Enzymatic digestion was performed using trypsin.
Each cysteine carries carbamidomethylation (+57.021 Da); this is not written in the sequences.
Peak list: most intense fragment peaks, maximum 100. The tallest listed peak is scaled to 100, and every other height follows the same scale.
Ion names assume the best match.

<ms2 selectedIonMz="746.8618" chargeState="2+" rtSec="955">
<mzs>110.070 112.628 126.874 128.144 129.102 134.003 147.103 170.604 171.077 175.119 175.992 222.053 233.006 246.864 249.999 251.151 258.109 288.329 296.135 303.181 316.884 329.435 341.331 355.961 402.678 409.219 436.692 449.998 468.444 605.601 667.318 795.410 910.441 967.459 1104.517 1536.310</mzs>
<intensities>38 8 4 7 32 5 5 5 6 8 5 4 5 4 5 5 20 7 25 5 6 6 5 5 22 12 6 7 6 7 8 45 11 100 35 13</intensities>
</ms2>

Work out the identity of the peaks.
- 175.119: y1
- 667.318: y5
- 795.410: y6
- 910.441: y7
- 967.459: y8
- 1104.517: y9
- 171.077: b2-H2O
- 258.109: b3-H2O
- 251.151: internal IH
- 110.070: imm(H)

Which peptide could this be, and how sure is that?
1. STSIHGDKNQYSR [confident]

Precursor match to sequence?
The calculated m/z is 746.8606, so the error is +1.6 ppm.

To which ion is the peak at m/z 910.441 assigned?
The peak at m/z 910.441 comes from y7, that is, the last 7 residues (DKNQYSR), charge 1+.

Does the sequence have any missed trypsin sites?
The enzyme failed to cut after K8, giving a count of 1.